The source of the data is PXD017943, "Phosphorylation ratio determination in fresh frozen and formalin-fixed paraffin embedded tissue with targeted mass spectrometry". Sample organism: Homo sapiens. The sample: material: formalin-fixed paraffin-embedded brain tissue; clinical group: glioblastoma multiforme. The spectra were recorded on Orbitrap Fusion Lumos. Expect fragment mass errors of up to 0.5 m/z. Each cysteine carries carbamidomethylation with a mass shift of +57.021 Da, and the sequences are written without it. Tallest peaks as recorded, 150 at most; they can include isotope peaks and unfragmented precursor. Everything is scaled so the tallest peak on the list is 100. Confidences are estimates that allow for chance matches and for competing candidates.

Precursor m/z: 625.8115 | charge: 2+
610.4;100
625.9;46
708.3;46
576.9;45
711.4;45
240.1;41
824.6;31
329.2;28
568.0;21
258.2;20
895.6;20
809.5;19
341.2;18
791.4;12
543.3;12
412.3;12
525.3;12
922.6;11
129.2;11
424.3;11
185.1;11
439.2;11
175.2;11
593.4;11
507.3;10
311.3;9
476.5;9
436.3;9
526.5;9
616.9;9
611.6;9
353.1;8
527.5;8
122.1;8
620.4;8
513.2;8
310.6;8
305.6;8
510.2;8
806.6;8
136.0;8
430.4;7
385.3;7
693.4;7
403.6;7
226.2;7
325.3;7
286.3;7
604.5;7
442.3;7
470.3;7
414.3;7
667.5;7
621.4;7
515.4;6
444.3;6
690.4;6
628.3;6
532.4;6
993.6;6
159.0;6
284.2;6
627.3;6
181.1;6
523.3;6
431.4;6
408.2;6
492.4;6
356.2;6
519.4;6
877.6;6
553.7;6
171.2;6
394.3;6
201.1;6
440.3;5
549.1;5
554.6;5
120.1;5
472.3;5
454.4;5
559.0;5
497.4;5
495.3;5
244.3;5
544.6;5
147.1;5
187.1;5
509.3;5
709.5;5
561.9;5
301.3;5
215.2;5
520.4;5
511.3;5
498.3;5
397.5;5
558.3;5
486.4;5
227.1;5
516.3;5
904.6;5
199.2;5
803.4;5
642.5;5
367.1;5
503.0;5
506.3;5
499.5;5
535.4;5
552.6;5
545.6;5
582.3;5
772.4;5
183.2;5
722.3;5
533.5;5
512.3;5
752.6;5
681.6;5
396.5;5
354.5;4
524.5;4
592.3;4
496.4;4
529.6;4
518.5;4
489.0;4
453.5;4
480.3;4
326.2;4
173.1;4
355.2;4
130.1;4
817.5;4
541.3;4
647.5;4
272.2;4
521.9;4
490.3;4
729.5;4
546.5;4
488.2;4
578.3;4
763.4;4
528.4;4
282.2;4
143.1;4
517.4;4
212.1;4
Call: ASVALTPTAPS(ph)R
ID confidence: 99%
Theoretical neutral mass: 1249.6068 Da; Explained intensity: 44%; Cleavages seen: 7 of 11; Source protein: Protein ITPRID2 (ITPRID2, P28290); Protein positions: 1151-1162; Protein's organism: Homo sapiens; Measured neutral mass: 1249.608 Da; Residues whose order the peaks leave open: A1-V3, P7-T8, P10-S11
Labelled peaks: y1 at 175.2 | b3-H2O at 240.1 | y2-H3PO4 at 244.3 | b3 at 258.2 | b4-H2O at 311.3 | b4 at 329.2 | y3-H3PO4 at 341.2 | y4-H3PO4 at 412.3 | a5 at 414.3 | b5-H2O at 424.3 | y3 at 439.2 | b5 at 442.3 | y4 at 510.2 | y5-H3PO4 at 513.2 | b6-H2O at 525.3 | b6 at 543.3 | precursor-H3PO4++ at 576.9 | y5-H2O at 593.4 | y6-H3PO4 at 610.4 | precursor-H2O++ at 616.9 | y6 at 708.3 | y6 13C at 709.5 | y7-H3PO4 at 711.4 | y7-H2O at 791.4 | y7 at 809.5 | y8-H3PO4 at 824.6 | y9-H3PO4 at 895.6 | y8 at 922.6 | y9 at 993.6